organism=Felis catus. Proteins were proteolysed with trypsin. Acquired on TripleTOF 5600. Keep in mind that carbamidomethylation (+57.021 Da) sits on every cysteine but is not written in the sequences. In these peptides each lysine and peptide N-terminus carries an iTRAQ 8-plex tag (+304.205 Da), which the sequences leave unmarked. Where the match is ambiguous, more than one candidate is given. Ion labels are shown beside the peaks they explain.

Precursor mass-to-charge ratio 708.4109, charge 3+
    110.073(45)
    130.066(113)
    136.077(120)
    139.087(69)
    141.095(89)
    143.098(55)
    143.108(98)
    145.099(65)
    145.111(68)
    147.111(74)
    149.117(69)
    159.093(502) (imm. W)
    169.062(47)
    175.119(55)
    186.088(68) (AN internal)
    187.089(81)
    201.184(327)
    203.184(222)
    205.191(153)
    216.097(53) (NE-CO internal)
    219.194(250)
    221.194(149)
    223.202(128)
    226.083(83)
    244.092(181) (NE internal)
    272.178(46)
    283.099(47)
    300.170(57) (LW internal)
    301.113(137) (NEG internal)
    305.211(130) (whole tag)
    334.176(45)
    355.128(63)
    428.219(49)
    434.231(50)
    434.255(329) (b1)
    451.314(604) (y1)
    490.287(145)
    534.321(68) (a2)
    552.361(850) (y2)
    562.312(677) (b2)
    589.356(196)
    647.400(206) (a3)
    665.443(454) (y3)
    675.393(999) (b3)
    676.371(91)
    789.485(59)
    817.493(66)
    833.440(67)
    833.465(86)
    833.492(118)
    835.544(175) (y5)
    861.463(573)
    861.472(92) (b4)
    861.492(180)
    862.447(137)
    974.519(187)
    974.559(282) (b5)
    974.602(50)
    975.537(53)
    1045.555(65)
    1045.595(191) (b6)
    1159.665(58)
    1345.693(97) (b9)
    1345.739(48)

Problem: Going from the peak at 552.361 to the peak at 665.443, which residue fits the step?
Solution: Taking the difference yields 113.082, in agreement with leucine or isoleucine (L/I), residue mass 113.084.

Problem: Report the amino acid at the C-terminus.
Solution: Lysine, K.

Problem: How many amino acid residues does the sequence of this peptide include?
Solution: A total of 13 residues.

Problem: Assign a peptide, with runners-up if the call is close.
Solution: EQLWLANEGLITK
How sure: 0.99
Runners-up: nothing close

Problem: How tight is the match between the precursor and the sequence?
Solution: That is an error of -6.5 ppm, since the calculated m/z is 708.4155.